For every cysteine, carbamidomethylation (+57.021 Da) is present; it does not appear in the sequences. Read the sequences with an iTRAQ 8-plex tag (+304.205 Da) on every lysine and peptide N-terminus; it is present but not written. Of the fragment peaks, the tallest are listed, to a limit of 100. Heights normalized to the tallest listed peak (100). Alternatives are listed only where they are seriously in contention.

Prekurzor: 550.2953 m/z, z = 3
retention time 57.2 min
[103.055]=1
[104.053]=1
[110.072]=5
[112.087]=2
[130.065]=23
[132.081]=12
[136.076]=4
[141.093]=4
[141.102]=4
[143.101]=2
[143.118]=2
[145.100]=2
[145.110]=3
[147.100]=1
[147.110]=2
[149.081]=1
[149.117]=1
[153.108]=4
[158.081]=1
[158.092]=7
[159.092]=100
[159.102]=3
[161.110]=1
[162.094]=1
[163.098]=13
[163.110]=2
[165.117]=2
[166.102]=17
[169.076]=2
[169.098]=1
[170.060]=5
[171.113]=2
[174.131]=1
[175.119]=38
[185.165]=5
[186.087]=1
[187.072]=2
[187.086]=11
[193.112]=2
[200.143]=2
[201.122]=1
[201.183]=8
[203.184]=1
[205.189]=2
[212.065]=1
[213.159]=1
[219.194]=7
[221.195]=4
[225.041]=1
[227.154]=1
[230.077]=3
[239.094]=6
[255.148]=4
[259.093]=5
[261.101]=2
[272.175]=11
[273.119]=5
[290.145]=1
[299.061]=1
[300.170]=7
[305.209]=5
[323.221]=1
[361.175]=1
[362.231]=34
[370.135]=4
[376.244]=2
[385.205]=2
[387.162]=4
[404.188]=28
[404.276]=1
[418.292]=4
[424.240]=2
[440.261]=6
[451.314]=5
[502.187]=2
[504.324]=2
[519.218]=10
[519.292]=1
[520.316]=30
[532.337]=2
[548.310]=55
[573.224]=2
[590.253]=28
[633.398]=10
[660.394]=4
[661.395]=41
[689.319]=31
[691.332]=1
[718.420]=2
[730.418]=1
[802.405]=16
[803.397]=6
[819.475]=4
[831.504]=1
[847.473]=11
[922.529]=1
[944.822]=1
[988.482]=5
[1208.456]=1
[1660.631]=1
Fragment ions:
  175.119 y1 +R
  290.145 y2 +D
  404.188 y3 +N
  519.218 y4 +D
  590.253 y5 +A
  689.319 y6 +V
  802.405 y7 +L
  988.482 y8 +W
  362.231 b1 +G
  548.310 b2 +W
  661.395 b3 +I
  847.473 b4 +W
  158.092 y1-NH3
  273.119 y2-NH3
  387.162 y3-NH3
  502.187 y4-NH3
  573.224 y5-NH3
  520.316 a2
  633.398 a3
  819.475 a4
  143.118 VA-CO internal
  171.113 VA internal
  185.165 LV-CO internal
  187.072 AD internal
  213.159 LV internal
  230.077 DN internal
  272.175 WI-CO internal
  300.170 WI internal
  112.087 immonium R-NH3
  159.092 immonium W
Top hit: GWIWLVADNDR
Probability correct: 99%
PTMs: only the fixed ones
Formula: C69[13C]7H113N20[15N]O20
Calculated monoisotopic mass: 1647.8676 Da
Share of listed intensity explained: 67%
Bond coverage: 10 of 10
Neutral mass: 1647.864 Da
Order taken from the database: none

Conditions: This sample is of Prorocentrum donghaiense origin. Experimental condition: material: cells; medium: K medium in filtered seawater (30 psu); itraq mix: 19, 22, 25 and 28 °C, two biological replicates each. The peptides result from digestion with trypsin. The mass spectrometer used was Q Exactive, with HCD as the fragmentation method.